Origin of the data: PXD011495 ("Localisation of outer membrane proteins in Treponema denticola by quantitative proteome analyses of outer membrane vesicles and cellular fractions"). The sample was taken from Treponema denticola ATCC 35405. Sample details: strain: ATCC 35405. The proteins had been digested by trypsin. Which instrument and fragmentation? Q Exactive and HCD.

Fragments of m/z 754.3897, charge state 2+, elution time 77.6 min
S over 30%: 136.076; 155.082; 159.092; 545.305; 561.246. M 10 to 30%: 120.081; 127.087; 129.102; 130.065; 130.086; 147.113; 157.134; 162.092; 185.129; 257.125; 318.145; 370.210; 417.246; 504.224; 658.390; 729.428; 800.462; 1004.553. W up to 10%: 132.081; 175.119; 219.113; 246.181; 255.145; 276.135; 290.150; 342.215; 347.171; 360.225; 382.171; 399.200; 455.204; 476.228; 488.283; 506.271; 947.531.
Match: [Delta:H(2)C(2)]-AGYWGFAALGAGNVK
Estimated probability: 90%
Could also be: none in contention
Monoisotopic mass: 1506.7619 Da
Explained intensity: 87%
Backbone bonds with an ion: 13 of 14
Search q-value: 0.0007
Protein's organism: Treponema denticola
Peak identities:
147.11 → y1 +K
246.18 → y2 +V
360.23 → y3 +N
417.25 → y4 +G
488.28 → y5 +A
545.31 → y6 +G
658.39 → y7 +L
729.43 → y8 +A
800.46 → y9 +A
947.53 → y10 +F
1004.55 → y11 +G
155.08 → b2 +[Delta:H(2)C(2)]-AG
318.15 → b3 +Y
504.22 → b4 +W
561.25 → b5 +G
129.10 → y1-H2O
130.09 → y1-NH3
342.22 → y3-H2O
127.09 → a2
290.15 → a3
476.23 → a4
157.13 → AL-CO internal
185.13 → AL internal
219.11 → FA internal
276.14 → GFA internal
347.17 → GFAA internal
120.08 → immonium F
136.08 → immonium Y
159.09 → immonium W